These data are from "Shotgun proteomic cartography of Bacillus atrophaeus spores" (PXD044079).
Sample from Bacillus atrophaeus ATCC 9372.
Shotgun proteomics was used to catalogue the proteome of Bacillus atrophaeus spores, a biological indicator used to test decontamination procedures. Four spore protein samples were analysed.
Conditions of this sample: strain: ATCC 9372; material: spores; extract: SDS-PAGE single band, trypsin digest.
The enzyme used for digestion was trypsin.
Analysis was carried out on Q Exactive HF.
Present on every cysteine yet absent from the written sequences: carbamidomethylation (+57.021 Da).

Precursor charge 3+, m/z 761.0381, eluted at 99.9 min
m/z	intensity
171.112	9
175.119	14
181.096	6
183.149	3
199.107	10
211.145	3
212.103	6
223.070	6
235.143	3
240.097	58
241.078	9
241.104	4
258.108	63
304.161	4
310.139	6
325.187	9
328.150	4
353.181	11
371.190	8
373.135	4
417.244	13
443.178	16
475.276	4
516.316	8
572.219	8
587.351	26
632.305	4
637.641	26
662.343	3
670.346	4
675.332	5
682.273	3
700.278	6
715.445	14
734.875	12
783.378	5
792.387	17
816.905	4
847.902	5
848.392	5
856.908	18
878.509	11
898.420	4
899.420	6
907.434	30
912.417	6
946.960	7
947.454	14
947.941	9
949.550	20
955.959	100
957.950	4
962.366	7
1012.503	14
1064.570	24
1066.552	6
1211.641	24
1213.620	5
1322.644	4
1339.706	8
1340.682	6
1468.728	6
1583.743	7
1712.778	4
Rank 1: EQLPTEDEQFDAYKAVLER (99%)
Modifications: none; Chemical formula: C100H153N25O36; Monoisotopic mass: 2280.0910 Da; Error: +0.6 ppm; Backbone bonds with an ion: 17 of 18; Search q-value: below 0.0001; Source protein: Phosphoenolpyruvate-protein phosphotransferase (BATR1942_04720, A0ABM5LVL8); Protein positions: 305-323; Taxon: Bacillus atrophaeus; Precursor neutral mass: 2280.092 Da
Identified fragments: 955.959 y16(2+), 258.108 b2, 240.097 b2-H2O, 907.434 y15(2+), 637.641 y16(3+), 587.351 y5, 1064.570 y9, 1211.641 y10, 949.550 y8, 856.908 y14(2+), 792.387 y13(2+), 443.178 int. PTED, 947.454 y16-NH3(2+), 1012.503 y17(2+), 715.445 y6, 175.119 y1, 417.244 y3, 734.875 y12(2+), 353.181 b3-H2O, 878.509 y7, 199.107 int. PT, 171.112 int. AV, 516.316 y4, 1339.706 y11, 572.219 int. PTEDE, 371.190 b3, 946.960 y16-H2O(2+), 310.139 int. PTE-H2O, 1468.728 y12, 700.278 int. PTEDEQ, 181.096 int. PT-H2O, 848.392 y14-NH3(2+), 675.332 y17(3+), 783.378 y13-H2O(2+), 847.902 y14-H2O(2+), 328.150 int. PTE, 304.161 y2, 475.276 y8(2+), 373.135 int. DEQ, 670.346 y11(2+), 898.420 y15-H2O(2+), 183.149 int. LP-CO, 211.145 int. LP